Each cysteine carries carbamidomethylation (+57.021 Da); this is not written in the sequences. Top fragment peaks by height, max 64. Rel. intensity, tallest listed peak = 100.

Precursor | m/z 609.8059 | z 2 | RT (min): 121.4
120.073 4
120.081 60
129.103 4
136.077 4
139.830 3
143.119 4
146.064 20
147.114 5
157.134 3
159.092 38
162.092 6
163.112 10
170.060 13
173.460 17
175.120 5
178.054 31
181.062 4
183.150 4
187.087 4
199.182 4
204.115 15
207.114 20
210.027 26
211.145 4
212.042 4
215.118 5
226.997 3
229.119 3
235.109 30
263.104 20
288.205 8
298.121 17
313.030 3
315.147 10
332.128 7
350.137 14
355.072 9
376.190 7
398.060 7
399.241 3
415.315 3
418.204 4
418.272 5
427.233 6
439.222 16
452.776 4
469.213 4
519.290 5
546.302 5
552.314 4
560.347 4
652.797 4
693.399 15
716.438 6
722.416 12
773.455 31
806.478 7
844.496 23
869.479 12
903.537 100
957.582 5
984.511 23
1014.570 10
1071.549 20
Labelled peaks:
- 120.081: imm F
- 129.103: y1-H2O
- 136.077: imm Y
- 147.114: y1
- 207.114: a2
- 235.109: b2
- 332.128: b3-H2O
- 350.137: b3
- 439.222: y3
- 552.314: y4
- 722.416: y6
- 869.479: y7
- 984.511: y8
- 1071.549: y9
Best candidate: FSDFLGLYEK
Conf.: confident
Chemical formula: C59H83N11O17; Mass error: +0.3 ppm; Intensity explained: 29%; Source protein: Sorting nexin-1 (SNX1, Q13596); Residues: 187-196; Species: Homo sapiens; Observed mass: 1217.597 Da
Further peaks fit a co-eluting peptide: DFLAGGVAAAISK, charge 2, m/z 610.34; its peaks: b2 263.104, b3 376.190, y4 418.272, y6 560.347, y8 716.438, y9 773.455, y10 844.496, y11 957.582

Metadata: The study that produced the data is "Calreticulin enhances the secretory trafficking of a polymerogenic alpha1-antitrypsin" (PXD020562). In terms of species, the sample is from Homo sapiens. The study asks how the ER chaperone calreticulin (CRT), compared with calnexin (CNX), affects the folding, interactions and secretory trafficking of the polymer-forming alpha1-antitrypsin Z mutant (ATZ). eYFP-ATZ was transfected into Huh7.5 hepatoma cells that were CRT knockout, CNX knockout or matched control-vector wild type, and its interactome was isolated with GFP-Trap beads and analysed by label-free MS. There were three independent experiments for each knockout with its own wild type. Sample conditions: strain: Huh7.5; material: hepatoma cells; treatment: transfected with eYFP-ATZ; extract: GFP-Trap pull-down of eYFP-ATZ. Digest: trypsin. Fragmentation type: HCD.